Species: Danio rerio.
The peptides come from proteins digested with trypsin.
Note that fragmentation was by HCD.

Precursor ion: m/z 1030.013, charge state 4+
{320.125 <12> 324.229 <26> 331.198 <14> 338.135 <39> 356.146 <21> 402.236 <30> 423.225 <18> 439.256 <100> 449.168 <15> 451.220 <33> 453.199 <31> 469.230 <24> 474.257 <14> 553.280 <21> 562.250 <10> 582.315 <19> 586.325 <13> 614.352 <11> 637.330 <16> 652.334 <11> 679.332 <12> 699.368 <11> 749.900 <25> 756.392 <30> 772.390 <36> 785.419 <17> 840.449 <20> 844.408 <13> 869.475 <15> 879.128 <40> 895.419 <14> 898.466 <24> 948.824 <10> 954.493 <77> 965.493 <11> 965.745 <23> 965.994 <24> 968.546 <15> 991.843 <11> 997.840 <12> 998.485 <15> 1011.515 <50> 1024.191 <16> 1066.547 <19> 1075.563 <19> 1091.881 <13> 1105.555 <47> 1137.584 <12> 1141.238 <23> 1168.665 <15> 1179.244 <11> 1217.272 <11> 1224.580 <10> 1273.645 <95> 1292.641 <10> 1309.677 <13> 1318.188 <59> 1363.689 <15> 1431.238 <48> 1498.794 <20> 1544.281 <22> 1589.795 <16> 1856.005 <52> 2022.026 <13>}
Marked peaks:
331.20 → y3
402.24 → y4
895.42 → y9
1105.56 → y11
553.28 → y11^2
1273.65 → y13
637.33 → y13^2
1498.79 → y15
749.90 → y15^2
785.42 → y16^2
898.47 → y18^2
2022.03 → y20
1011.52 → y20^2
1075.56 → y21^2
1318.19 → y26^2
879.13 → y26^3
1431.24 → y28^2
954.49 → y28^3
1544.28 → y30^2
1091.88 → y32^3
1179.24 → y34^3
965.49 → y37^4
356.15 → b3
469.23 → b4
582.32 → b5
844.41 → b7
1309.68 → y26-17^2
338.14 → b3-18
451.22 → b4-18
679.33 → b6-18
320.13 → int DFG
324.23 → int PLL
439.26 → int PLLD
449.17 → int DFGE
453.20 → int EPEP
586.33 → int PLLDF
614.35 → int PSSTIK
965.75 → y37^4 isotope
965.99 → y37^4 2nd isotope
Proposed peptides:
- EEPLLDFGEPEPEPSSTIKPEPEAPKPAPISSFGDASPK | 90%
Chemical formula: C185H282N42O64 | Theoretical neutral mass: 4116.0103 Da | Backbone bonds with an ion: 18 of 38 | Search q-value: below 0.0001 | Order taken from the database: D6-F7, G8-E9, P10-E11, P12-E13, P14-I18, P20-E21, P22-E23, P25-K26, P27-A28, P29-I30, S31-D35, S37-K39